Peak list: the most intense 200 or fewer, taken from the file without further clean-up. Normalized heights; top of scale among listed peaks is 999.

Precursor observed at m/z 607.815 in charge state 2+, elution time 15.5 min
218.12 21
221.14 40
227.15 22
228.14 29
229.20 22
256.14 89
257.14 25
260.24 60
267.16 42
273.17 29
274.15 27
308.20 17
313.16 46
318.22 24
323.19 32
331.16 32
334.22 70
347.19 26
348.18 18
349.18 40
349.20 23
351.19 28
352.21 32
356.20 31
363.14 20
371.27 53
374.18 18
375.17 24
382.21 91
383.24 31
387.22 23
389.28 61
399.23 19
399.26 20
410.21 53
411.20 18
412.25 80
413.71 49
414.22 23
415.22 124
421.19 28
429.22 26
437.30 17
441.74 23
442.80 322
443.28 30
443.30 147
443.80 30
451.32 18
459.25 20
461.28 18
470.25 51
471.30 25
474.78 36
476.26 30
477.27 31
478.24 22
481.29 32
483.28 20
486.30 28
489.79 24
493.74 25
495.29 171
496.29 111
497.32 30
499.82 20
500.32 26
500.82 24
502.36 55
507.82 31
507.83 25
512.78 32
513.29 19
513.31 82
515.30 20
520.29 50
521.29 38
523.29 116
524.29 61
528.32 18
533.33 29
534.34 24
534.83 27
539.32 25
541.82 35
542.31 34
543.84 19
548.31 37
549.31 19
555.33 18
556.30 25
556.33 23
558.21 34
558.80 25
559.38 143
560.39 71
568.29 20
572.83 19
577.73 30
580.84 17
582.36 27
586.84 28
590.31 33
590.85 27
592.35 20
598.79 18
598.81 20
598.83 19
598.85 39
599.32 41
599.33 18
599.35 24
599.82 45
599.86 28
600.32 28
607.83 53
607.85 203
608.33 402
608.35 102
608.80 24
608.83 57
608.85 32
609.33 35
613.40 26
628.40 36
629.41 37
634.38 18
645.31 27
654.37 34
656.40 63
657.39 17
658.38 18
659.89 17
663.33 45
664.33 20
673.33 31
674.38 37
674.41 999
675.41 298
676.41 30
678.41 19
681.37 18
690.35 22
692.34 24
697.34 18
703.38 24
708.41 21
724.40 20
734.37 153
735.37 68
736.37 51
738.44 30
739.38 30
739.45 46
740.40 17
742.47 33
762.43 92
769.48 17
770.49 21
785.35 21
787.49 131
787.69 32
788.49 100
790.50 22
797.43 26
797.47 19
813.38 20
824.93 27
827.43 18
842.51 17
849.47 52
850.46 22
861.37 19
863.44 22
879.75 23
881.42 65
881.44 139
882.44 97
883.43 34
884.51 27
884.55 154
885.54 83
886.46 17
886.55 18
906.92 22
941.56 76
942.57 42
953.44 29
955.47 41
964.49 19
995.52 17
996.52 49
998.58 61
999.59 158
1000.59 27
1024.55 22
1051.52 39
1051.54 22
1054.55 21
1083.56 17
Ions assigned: 256.14 = b3-H2O; 260.24 = y2; 313.16 = b4-H2O; 331.16 = b4; 389.28 = y3; 410.21 = b5-H2O; 411.20 = b5-H2O M+1; 442.80 = y8++; 502.36 = y4; 513.31 = a6; 523.29 = b6-H2O; 559.38 = y5; 560.39 = y5 M+1; 674.41 = y6; 675.41 = y6 M+1; 787.49 = y7; 884.55 = y8; 885.54 = y8 M+1; 941.56 = y9; 942.57 = y9 M+1; 955.47 = b10; 998.58 = y10
Sequence: ESGGPLN[Deamidated]GIEIK (confidence 0.98)
Chemical formula: C52H87N13O20; Calculated mass: 1213.6190 Da; Explained intensity: 31%; Bonds covered: 9 of 11; Source protein: DNA topoisomerase 1 (TOP1, P04786); Position in protein: 216-227; Organism: Saccharomyces cerevisiae; Neutral mass: 1213.615 Da

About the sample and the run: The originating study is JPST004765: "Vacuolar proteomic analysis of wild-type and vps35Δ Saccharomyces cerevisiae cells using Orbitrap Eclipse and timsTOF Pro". The biological material was derived from Saccharomyces cerevisiae. Sample conditions: strain: BY4741; material: isolated vacuoles; genotype: vps35 deletion; time: stationary phase. The peptides result from digestion with trypsin. The fragment scans are low resolution (about ±0.5 m/z).